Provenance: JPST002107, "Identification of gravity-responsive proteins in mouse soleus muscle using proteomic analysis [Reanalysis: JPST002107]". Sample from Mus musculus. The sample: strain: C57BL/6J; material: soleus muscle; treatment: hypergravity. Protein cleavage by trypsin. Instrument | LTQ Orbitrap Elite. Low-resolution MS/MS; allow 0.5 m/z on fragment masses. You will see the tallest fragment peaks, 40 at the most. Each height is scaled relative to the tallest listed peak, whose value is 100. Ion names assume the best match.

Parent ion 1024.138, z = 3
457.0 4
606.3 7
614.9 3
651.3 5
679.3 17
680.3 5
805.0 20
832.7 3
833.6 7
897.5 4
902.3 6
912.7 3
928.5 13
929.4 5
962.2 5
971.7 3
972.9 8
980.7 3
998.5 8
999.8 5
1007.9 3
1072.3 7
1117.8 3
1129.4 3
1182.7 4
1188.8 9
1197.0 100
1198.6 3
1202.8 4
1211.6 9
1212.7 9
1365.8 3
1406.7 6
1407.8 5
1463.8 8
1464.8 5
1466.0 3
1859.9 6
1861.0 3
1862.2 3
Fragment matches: no assignments
Proposed peptide: no peptide assigned
Neutral mass: 3069.392 Da